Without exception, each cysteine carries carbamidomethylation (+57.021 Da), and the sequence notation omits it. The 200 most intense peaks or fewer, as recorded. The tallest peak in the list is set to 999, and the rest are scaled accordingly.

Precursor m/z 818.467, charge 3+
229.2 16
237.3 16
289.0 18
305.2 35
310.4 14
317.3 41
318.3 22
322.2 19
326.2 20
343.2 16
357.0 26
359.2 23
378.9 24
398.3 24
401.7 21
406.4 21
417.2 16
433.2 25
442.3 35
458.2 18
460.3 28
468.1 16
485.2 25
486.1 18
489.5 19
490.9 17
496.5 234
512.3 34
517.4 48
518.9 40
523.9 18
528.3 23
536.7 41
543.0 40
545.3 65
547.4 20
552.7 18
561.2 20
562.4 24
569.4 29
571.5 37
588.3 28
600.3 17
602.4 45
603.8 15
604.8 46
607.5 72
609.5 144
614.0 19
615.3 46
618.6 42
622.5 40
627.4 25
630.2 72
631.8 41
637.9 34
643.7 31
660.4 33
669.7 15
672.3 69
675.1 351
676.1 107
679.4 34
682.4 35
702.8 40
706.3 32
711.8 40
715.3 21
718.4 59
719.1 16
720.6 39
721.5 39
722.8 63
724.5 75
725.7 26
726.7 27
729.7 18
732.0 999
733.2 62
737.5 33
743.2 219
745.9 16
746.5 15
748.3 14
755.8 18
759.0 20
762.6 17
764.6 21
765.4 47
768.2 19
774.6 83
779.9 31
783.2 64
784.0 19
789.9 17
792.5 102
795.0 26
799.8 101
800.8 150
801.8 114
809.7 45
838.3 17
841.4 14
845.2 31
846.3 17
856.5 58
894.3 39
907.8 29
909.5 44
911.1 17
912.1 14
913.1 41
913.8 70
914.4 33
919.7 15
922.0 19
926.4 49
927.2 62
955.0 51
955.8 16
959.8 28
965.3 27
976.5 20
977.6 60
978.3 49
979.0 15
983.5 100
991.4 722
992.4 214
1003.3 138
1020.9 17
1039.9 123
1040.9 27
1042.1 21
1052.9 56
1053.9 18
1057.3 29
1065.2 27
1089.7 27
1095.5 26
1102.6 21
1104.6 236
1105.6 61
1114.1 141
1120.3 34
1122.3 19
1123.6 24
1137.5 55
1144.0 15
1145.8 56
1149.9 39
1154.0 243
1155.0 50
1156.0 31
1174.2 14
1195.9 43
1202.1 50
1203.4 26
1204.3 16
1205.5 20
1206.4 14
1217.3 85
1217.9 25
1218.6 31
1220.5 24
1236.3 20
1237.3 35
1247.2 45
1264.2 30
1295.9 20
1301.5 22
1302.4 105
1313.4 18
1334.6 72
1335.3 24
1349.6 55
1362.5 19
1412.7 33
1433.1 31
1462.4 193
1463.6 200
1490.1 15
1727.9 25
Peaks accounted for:
894.3 → y(8)
991.4 → y(9)
496.5 → y(9)^2
1217.3 → y(11)
1114.1 → y(21)^2
743.2 → y(21)^3
1137.5 → b(11)
1349.6 → b(13)
675.1 → b(13)^2
732.0 → b(14)^2
983.5 → b(19)^2
1039.9 → b(20)^2
1154.0 → b(22)^2
357.0 → y(3)-H2O
609.5 → y(11)^2 or b(12)-H2O^2
1104.6 → b(21)^2 or y(10)
992.4 → y(9) isotope
Peptide candidates:
* LIPVALKEGDTVLLPEYGGLEVK, probability 0.99
Chemical formula: C114H189N25O34; From protein: Protein groES (P0524G08.116, A3BMP5); Residues: 55-77; Protein's organism: Oryza sativa; Precursor neutral mass: 2452.379 Da

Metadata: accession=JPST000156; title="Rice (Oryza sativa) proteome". The origin of the sample is Oryza sativa. Tryptic digests of cultured rice cell proteins, optionally fractionated by SCX or IEF; nanoLC-MS/MS on an LTQ Orbitrap hybrid ion trap-orbitrap. The sample: material: undifferentiated cultured cells; extract: tryptic digest; fraction: IEF fraction 1. Proteolysis: trypsin. Acquired on LTQ Orbitrap. The fragment scans are low resolution (about ±0.5 m/z).